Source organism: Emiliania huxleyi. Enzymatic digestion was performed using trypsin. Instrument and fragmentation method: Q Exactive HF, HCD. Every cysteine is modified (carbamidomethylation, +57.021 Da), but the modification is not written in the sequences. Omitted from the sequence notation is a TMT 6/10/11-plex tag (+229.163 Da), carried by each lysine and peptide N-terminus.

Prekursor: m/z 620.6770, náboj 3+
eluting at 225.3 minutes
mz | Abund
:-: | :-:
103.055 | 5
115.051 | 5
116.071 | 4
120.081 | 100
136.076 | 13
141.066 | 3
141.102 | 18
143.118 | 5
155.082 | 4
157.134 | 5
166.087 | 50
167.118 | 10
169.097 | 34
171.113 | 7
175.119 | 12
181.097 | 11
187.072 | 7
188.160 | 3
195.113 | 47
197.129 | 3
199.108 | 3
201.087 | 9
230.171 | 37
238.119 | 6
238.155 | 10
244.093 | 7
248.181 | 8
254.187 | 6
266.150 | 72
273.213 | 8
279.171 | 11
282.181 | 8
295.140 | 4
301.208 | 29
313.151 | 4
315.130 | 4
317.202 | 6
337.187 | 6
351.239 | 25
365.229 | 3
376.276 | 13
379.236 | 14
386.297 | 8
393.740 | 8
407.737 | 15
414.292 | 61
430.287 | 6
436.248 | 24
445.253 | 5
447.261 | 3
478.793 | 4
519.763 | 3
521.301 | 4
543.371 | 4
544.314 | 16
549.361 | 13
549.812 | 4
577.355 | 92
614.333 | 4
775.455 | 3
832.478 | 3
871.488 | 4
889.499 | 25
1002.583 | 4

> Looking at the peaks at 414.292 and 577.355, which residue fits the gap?
Peak-to-peak difference 163.063; matches tyrosine (Y), residue mass 163.063.

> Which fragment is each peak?
166.087 y1 +F, 279.171 y2 +I, 447.261 y4 +PA, 544.314 y5 +P, 301.208 b1 +A, 414.292 b2 +L, 577.355 b3 +Y, 775.455 b5 +PT, 832.478 b6 +G, 889.499 b7 +G, 1002.583 b8 +L, 871.488 b7-H2O, 273.213 a1, 386.297 a2, 549.361 a3, 115.051 int. GG, 141.102 int. AP-CO, 143.118 int. GL-CO, 167.118 int. PP-CO, 169.097 int. AP, 171.113 int. GL, 181.097 int. PT-H2O, 187.072 int. GE, 195.113 int. PP, 199.108 int. PT, 201.087 int. EA, 244.093 int. GGE, 266.150 int. APP, 282.181 int. PAI, 313.151 int. PTGG, 315.130 int. GGEA, 337.187 int. APPA, 379.236 int. PPAI, 120.081 imm F, 136.076 imm Y, 230.171 cleaved tag

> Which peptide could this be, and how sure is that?
ALYPTGGLGGEAPPAIF (confidence 0.99)